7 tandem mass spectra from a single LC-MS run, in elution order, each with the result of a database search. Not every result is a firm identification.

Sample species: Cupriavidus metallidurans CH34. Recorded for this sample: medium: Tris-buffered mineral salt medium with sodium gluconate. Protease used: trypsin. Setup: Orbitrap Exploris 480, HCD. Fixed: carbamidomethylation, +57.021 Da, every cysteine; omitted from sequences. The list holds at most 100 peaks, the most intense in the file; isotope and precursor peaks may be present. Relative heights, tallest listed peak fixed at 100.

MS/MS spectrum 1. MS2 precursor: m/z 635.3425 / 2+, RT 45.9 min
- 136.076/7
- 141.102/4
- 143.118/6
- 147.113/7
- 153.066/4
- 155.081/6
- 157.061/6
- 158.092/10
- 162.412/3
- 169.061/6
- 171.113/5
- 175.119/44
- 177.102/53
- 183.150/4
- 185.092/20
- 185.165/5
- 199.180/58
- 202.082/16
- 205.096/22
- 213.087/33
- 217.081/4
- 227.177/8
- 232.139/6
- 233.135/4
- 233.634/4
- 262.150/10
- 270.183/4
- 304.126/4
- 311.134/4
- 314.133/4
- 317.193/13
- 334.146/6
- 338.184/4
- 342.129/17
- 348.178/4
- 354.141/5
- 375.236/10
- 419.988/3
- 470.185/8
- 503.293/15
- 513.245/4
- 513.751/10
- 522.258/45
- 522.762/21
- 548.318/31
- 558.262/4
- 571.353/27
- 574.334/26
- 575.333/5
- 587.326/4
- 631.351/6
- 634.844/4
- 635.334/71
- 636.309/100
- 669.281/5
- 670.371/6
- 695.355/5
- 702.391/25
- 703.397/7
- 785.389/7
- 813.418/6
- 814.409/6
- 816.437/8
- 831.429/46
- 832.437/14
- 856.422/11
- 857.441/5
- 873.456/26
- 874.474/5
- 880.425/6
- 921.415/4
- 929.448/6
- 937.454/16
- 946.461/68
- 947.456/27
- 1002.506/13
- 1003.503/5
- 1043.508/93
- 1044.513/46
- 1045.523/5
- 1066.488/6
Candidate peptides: {"LIPDEQAQISR": "99%"}
Precursor mass error: -1.6 ppm
Explained intensity: 52%
Species: Cupriavidus metallidurans
Fragment ions:
y(1)-NH3	158.09
y(1)	175.12
PD-CO internal	185.09
a(2)	199.18
PD internal	213.09
b(2)	227.18
y(2)	262.15
PDE internal	342.13
y(3)	375.24
PDEQ internal	470.19
y(4)	503.29
y(9)-H2O²⁺	513.25
y(9)-NH3²⁺	513.75
y(9)²⁺	522.26
y(9)²⁺ 13C	522.76
y(5)	574.33
y(5) 13C	575.33
PDEQAQ internal	669.28
y(6)	702.39
y(6) 13C	703.40
y(7)-H2O	813.42
y(7)-NH3	814.41
y(7)	831.43
y(7) 13C	832.44
y(8)	946.46
y(9)	1043.51
y(9) 13C	1044.51
y(9) 13C2	1045.52

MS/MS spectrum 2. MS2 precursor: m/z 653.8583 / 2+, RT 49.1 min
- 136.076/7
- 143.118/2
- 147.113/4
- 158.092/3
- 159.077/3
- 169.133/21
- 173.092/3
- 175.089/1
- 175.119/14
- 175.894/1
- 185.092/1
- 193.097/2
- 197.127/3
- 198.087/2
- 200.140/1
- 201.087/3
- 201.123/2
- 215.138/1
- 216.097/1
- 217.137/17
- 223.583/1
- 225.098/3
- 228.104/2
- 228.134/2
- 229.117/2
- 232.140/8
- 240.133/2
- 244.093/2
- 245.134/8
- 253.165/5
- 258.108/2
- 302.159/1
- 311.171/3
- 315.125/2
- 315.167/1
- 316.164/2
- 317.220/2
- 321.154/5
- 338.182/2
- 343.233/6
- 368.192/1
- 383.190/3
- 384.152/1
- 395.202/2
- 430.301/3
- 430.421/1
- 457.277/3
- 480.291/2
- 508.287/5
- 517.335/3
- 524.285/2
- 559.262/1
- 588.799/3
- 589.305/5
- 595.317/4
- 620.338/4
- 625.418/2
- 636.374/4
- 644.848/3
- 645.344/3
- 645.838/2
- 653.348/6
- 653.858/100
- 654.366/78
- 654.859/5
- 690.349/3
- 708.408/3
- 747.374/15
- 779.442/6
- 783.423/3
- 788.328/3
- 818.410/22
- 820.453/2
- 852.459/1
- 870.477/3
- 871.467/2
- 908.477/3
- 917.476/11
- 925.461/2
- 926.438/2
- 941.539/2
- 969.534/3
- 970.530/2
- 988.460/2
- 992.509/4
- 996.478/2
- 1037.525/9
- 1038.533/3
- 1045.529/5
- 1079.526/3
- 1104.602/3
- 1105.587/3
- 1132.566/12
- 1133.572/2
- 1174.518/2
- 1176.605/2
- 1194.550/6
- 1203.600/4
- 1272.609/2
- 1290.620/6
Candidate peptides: {"LREEALASVYR": "99%"}
Precursor mass error: -1.6 ppm
Explained intensity: 35%
Species: Cupriavidus metallidurans
Fragment ions:
immonium Y	136.08
y(1)-NH3	158.09
y(1)	175.12
b(2)-NH3	253.17
y(2)-NH3	321.15
y(2)	338.18
y(4)	524.29
y(10)-NH3²⁺	588.80
y(10)-NH3²⁺ 13C	589.31
y(5)	595.32
precursor-H2O²⁺	644.85
precursor-H2O²⁺ 13C	645.34
precursor²⁺	653.86
y(6)	708.41
y(7)	779.44
b(7)	783.42
b(8)-H2O	852.46
b(8)	870.48
y(8)	908.48
a(9)	941.54
b(9)	969.53
b(9) 13C	970.53
y(9)	1037.53
y(9) 13C	1038.53
y(10)-NH3	1176.61

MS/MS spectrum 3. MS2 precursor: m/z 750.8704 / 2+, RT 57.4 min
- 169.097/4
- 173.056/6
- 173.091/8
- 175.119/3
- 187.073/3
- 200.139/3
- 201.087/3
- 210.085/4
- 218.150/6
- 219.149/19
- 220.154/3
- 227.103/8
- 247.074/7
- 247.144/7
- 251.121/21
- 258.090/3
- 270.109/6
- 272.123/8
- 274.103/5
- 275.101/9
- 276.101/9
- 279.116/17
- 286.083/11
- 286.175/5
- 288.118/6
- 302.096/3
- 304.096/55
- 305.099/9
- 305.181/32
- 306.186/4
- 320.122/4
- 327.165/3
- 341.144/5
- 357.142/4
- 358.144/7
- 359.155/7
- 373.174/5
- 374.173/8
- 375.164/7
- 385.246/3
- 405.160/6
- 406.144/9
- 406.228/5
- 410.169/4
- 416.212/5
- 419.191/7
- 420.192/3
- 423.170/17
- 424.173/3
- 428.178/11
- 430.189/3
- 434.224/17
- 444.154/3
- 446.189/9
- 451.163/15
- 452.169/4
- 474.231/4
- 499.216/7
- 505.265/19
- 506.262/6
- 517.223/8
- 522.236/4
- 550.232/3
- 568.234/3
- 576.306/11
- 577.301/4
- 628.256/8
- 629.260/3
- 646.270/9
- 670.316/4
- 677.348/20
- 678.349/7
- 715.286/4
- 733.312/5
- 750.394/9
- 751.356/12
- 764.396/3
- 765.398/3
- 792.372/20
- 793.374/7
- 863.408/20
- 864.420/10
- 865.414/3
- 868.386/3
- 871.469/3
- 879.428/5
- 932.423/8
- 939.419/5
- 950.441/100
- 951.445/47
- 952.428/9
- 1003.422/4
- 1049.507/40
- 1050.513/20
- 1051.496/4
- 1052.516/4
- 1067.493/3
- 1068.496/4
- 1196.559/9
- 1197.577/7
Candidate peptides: {"TAIVLAM[+15.9949]DGSTYSR": "90%"}
Precursor mass error: -1.8 ppm
Explained intensity: 4%
Species: Cupriavidus metallidurans
Fragment ions:
b(2)	173.09
y(1)	175.12
b(3)	286.18
b(4)	385.25
y(10)-NH3²⁺	550.23
y(6)	670.32
y(9)-CH4SO	939.42
y(9)	1003.42
y(11)-H2O	1197.58
Apparently also in the isolation window: GDMFVSADTAAESAK, charge 2, m/z 750.34; its peaks: b(2) 173.06, y(2) 218.15, b(3) 304.10, y(3) 305.18, y(4) 434.22, b(4) 451.16, y(5) 505.27, y(7) 677.35, y(8) 792.37, y(9) 863.41, y(10) 950.44, y(11) 1049.51

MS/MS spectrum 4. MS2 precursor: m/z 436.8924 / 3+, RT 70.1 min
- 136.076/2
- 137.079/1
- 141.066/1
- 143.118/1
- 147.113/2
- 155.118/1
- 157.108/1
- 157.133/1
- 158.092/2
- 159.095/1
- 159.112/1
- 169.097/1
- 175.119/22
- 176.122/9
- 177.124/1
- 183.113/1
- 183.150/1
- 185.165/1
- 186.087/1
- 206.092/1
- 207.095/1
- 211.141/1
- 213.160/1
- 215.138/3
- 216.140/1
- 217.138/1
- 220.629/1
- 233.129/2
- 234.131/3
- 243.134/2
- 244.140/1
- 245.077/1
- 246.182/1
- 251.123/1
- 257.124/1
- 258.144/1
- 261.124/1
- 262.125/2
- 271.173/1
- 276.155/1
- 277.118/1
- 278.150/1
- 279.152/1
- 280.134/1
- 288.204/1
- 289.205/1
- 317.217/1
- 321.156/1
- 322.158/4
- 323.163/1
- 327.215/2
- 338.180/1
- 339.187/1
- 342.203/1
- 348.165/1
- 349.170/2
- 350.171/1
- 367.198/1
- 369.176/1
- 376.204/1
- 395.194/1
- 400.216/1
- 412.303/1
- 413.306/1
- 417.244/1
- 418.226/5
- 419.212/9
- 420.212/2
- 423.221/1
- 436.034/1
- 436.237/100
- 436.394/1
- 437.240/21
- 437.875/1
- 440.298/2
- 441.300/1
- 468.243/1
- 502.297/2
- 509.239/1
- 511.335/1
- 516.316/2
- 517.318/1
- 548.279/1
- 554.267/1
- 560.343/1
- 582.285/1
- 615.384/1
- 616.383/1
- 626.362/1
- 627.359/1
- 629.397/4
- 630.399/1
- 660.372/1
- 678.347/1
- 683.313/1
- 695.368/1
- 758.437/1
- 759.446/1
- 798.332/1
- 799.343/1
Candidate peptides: no confident match

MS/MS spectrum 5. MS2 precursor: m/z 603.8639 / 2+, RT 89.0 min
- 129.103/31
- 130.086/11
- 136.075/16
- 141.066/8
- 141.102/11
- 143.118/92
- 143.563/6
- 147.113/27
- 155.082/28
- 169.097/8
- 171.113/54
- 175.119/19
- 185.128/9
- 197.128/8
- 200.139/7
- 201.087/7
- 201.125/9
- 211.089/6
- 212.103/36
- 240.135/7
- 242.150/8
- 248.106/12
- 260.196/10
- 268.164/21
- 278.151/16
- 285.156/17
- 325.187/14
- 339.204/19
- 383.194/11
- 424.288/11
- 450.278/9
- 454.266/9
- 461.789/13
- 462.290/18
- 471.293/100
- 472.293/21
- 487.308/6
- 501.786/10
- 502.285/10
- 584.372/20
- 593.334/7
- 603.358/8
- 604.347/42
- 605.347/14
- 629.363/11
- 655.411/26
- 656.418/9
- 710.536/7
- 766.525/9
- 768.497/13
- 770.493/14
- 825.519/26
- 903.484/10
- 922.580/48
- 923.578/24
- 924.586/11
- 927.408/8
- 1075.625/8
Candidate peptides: {"AVNPGLALPNLK": "99%"}
Precursor mass error: +0.0 ppm
Explained intensity: 66%
Species: Cupriavidus metallidurans
Fragment ions:
y(1)-H2O	129.10
y(1)-NH3	130.09
a(2)	143.12
y(1)	147.11
PG internal	155.08
b(2)	171.11
LA internal	185.13
NP internal	212.10
GLA internal	242.15
y(2)	260.20
PGL internal	268.16
b(3)	285.16
LPN internal	325.19
PGLA internal	339.20
y(4)-NH3	454.27
y(9)²⁺	461.79
y(4)	471.29
y(4) 13C	472.29
y(5)	584.37
y(6)	655.41
y(6) 13C	656.42
y(7)	768.50
y(8)	825.52
y(9)	922.58
y(9) 13C	923.58
y(9) 13C2	924.59

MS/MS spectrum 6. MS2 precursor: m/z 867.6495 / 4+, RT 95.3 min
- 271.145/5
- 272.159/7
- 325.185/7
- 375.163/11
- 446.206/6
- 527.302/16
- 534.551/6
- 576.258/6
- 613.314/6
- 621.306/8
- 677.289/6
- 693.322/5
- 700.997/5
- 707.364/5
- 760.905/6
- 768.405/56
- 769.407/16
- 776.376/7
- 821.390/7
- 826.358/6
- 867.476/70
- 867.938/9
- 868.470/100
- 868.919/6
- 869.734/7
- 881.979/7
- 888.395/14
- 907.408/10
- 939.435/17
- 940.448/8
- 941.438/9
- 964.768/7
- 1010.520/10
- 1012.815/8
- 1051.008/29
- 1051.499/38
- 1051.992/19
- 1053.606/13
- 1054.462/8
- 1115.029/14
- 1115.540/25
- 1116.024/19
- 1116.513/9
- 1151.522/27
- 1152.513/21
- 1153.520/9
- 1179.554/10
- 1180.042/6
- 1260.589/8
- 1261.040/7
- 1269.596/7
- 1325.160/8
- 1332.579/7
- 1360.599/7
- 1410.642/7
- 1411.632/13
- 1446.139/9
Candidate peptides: {"AYASALATGGSCEGAPGLRPEYHPDYYGAYFR": "90%"}
Precursor mass error: +0.3 ppm
Explained intensity: 24%
Species: Cupriavidus metallidurans
Fragment ions:
SAL internal	272.16
b(4)-H2O	375.16
b(5)-H2O	446.21
y(9)²⁺	576.26
y(5)	613.31
y(17)³⁺	701.00
y(6)	776.38
y(7)	939.44
y(17)²⁺	1051.01
y(8)	1054.46
y(19)²⁺	1115.03
y(19)²⁺ 13C	1115.54
y(9)	1151.52
y(20)²⁺	1179.55
y(25)²⁺	1410.64
y(26)²⁺	1446.14

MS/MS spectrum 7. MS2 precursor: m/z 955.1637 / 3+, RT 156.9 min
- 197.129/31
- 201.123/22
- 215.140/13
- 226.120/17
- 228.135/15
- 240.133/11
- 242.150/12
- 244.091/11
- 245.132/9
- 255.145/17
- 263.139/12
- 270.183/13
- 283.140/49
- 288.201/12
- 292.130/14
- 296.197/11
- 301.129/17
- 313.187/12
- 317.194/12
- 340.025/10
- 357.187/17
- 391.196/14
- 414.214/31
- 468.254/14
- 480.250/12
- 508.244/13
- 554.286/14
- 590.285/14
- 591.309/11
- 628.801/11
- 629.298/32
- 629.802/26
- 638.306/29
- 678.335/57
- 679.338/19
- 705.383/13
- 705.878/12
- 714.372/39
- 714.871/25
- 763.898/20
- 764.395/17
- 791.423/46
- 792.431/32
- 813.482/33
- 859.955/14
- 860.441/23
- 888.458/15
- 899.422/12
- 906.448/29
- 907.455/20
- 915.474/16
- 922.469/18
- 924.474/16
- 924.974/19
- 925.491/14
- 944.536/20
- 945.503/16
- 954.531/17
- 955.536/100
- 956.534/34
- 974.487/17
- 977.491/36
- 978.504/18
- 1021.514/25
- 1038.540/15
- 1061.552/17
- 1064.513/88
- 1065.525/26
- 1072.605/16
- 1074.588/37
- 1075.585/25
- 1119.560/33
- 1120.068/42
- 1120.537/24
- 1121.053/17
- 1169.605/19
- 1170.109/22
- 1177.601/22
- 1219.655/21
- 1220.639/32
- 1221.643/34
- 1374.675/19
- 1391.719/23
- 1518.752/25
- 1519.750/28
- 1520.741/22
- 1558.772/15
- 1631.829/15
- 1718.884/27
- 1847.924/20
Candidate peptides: {"LGWGLVYQVESLSDEDKMAALLQAAR": "90%", "KFNEAAGNLNNTVVLTISADLPFAMGR": "5%"}
Another sequence also explains some of the peaks.
Precursor mass error: +3.7 ppm
Explained intensity: 19%
Species: Cupriavidus metallidurans
Fragment ions, assuming the first:
y(3)	317.19
b(3)	357.19
b(4)	414.21
y(8)	813.48
y(16)²⁺	859.96
y(17)-H2O²⁺	915.47
y(17)²⁺	924.47
y(17)²⁺ 13C	924.97
y(9)	944.54
y(20)²⁺	1119.56
y(20)²⁺ 13C	1120.07
y(14)	1518.75
y(14) 13C	1519.75
y(14) 13C2	1520.74
y(15)	1631.83
y(16)	1718.88
y(17)	1847.92